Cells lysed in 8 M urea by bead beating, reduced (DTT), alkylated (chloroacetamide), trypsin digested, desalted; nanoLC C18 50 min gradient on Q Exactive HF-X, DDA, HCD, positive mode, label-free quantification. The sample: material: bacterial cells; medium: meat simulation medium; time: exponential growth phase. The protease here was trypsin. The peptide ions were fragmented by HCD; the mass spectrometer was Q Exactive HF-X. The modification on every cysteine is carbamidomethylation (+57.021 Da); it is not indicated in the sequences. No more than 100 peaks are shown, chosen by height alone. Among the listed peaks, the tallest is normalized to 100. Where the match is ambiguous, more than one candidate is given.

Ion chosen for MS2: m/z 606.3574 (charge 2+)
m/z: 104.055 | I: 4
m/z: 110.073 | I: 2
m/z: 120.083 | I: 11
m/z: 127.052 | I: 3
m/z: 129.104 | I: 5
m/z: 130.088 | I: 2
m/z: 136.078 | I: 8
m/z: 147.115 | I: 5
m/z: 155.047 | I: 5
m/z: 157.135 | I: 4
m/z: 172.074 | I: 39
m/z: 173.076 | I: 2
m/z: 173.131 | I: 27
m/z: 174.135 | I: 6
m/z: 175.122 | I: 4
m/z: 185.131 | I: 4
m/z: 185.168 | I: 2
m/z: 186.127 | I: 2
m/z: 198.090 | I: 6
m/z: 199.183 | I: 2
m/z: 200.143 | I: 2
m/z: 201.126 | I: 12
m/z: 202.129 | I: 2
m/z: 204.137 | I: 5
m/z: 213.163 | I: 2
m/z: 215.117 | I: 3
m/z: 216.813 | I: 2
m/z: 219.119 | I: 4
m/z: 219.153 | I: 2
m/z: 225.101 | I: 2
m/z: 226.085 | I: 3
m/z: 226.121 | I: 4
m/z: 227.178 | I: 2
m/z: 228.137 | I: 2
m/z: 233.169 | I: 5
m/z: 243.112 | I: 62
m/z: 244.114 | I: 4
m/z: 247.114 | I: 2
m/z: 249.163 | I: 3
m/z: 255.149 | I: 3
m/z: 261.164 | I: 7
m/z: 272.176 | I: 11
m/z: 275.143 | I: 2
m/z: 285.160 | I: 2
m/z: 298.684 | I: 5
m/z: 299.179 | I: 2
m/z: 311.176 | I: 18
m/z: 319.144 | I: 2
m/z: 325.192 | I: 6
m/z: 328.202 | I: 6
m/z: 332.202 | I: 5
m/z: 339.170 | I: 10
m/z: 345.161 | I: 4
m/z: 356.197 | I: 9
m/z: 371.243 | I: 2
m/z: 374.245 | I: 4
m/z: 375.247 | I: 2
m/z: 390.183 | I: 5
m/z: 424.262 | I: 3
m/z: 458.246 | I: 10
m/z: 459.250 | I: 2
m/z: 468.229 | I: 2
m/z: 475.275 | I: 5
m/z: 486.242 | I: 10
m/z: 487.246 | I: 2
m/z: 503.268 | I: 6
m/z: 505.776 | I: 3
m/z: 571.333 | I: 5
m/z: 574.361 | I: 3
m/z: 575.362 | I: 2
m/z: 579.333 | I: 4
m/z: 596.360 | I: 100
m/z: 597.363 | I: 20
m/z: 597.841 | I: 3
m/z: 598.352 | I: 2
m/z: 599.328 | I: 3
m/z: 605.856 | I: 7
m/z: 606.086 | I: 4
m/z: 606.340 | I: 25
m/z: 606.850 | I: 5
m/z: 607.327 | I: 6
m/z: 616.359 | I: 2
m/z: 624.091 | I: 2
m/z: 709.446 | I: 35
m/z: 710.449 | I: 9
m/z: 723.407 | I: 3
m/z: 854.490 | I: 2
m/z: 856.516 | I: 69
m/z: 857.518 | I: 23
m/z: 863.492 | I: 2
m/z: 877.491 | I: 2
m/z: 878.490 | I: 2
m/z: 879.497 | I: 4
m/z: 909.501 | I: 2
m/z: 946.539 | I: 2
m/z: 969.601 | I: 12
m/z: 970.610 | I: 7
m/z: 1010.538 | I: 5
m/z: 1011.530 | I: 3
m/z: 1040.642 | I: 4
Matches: {"GNALFIPQVPR": "99%"}
Elemental formula: C56H90N16O14
Theoretical neutral mass: 1210.6822 Da
Precursor mass error: +14.8 ppm
Intensity explained: 68%
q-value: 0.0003
Measured neutral mass: 1210.700 Da
Assignments:
mz,ion
175.122,y1
272.176,y2
371.243,y3
596.360,y5
298.684,y5++
709.446,y6
856.516,y7
969.601,y8
1040.642,y9
172.074,b2
243.112,b3
356.197,b4
503.268,b5
616.359,b6
255.149,y2-NH3
579.333,y5-NH3
155.047,b2-NH3
225.101,b3-H2O
226.085,b3-NH3
339.170,b4-NH3
486.242,b5-NH3
599.328,b6-NH3
215.117,a3
328.202,a4
475.275,a5
597.841,p-NH3++
157.135,int(AL-CO)
185.131,int(AL)
200.143,int(QV-CO)
226.121,int(PQ)
228.137,int(QV)
233.169,int(LF-CO)
261.164,int(LF)
325.192,int(PQV)
332.202,int(ALF)
120.083,imm. F
173.076,b2 isotope
244.114,b3 isotope
487.246,b5-NH3 isotope
597.363,y5 isotope
710.449,y6 isotope
857.518,y7 isotope
970.610,y8 isotope